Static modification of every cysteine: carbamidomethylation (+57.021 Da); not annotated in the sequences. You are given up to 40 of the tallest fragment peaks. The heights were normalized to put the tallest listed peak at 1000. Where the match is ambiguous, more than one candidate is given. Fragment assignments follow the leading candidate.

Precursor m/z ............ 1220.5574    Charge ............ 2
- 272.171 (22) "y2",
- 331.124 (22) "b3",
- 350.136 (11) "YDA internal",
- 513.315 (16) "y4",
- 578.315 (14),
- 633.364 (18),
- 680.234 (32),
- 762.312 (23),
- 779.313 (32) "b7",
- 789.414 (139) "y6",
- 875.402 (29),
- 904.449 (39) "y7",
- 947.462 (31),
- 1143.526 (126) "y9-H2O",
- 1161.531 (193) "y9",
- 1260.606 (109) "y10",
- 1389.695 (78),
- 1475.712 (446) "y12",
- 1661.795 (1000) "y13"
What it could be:
- SDQYDAVWSQVQEDFELQPR (prob. 90%)
Mods: none | Elemental formula: C107H154N28O38 | Monoisotopic mass: 2439.0979 Da | Error: +1.0 ppm | Cleavages seen: 9 of 19 | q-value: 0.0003 | From protein: DUF155 domain-containing protein (PPAR00522_LOCUS354, A0A7S0UN55) | Protein positions: 392-411 | Observed mass: 2439.100 Da | Order not shown by the fragments: S1-Q3, Y4-V7, S9-Q10, Q12-E13, F15-E16, L17-Q18, P19-R20

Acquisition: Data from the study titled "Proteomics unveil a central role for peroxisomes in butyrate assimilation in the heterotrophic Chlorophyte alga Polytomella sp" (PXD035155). Sample source (organism): Polytomella sp. SAG 198.80. Recorded for this sample: strain: SAG 198.80; material: cells; medium: HBP medium with butyrate (1 gC/L); time: exponential growth phase. Enzyme: trypsin. Instrument of acquisition: Q Exactive HF.